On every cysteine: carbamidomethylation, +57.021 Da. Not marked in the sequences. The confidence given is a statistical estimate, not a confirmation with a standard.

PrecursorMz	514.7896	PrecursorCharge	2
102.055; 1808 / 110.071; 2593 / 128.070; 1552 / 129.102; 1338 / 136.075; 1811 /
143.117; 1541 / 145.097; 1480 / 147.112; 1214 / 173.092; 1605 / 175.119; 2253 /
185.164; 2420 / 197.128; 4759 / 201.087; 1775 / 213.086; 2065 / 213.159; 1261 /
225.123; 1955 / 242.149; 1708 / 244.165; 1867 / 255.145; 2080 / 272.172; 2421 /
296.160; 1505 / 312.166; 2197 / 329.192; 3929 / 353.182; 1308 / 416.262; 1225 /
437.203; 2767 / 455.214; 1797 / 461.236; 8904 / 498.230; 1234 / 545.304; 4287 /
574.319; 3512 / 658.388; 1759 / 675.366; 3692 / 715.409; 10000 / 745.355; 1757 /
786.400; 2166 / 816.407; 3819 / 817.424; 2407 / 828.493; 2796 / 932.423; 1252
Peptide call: EALGLEQLR
ID confidence: 99%
Modifications: none
Formula: C44H77N13O15
Monoisotopic mass: 1027.5662 Da
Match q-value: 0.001
Protein match: Synemin (SYNM, O15061)
Location: 240-248
Neutral mass: 1027.565 Da
Order taken from the database: E1-A2, Q7-L8
Fragment annotation: 102.055 a1+ | 173.092 a2+ | 175.119 y1+ | 201.087 b2+ | 242.149 int(ALG) | 296.160 b3-H2O+ | 353.182 b4-H2O+ | 416.262 y3+ | 545.304 y4+ | 658.388 y5+ | 715.409 y6+ | 828.493 y7+

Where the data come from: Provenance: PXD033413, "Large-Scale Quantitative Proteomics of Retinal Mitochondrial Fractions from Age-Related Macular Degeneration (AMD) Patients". The specimen is from Homo sapiens. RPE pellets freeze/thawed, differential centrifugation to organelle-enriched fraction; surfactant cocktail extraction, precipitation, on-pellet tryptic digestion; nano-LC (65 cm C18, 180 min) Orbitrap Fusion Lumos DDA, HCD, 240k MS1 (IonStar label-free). Sample conditions: material: retinal pigment epithelium, organelle-enriched fraction; clinical group: no AMD (Minnesota Grading System stage 1). Digestion: trypsin. Data were collected on Orbitrap Fusion Lumos.